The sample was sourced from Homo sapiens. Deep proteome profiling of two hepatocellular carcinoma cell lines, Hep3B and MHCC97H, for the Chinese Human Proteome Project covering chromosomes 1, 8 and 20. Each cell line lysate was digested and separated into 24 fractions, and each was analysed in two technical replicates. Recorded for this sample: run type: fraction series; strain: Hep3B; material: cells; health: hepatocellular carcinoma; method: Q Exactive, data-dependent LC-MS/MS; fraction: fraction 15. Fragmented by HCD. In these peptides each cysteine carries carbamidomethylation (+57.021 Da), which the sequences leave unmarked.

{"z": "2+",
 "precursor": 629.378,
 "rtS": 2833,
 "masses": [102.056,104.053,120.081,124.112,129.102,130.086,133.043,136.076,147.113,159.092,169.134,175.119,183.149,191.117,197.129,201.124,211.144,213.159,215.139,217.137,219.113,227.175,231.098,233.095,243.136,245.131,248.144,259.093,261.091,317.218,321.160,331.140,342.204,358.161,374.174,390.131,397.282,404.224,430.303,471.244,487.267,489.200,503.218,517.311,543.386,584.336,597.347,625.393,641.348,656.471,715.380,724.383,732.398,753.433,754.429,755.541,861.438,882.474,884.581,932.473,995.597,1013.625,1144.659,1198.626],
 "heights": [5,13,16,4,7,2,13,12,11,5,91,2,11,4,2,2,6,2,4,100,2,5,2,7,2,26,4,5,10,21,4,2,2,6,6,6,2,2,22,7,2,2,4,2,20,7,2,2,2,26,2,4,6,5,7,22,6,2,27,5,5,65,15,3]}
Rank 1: LMEEVLLLGLK, probability 99%
Mods: none | Explained intensity: 64% | Cleavages seen: 9 of 10 | Observed mass: 1256.741 Da
Fragment assignments: 102.056 = imm. E, 104.053 = imm. M, 129.102 = y1-H2O, 130.086 = y1-NH3, 147.113 = y1, 213.159 = int(VL), 217.137 = a2, 227.175 = int(LL), 231.098 = int(EE-CO), 233.095 = int(ME-CO), 245.131 = b2, 259.093 = int(EE), 261.091 = int(ME), 317.218 = y3, 342.204 = int(EVL), 358.161 = int(EEV), 374.174 = b3, 390.131 = int(MEE), 397.282 = int(LLLG), 430.303 = y4, 471.244 = int(EEVL), 489.200 = int(MEEV), 503.218 = b4, 543.386 = y5, 656.471 = y6, 755.541 = y7, 884.581 = y8, 1013.625 = y9, 1144.659 = y10